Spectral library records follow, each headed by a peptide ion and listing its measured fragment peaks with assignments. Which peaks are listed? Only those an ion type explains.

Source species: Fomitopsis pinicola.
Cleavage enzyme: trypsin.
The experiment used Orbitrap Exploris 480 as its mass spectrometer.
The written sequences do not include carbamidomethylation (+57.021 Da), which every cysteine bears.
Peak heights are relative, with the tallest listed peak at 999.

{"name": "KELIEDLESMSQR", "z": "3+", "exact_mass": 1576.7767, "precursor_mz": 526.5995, "peaks": [[841.4572,244,"b7"],[737.3270,414,"y6"],[728.3813,638,"b6"],[608.2823,999,"y5"],[521.2437,362,"y4"],[390.2097,520,"y3"],[175.1193,303,"y1"]]}
Confidence in the match: very high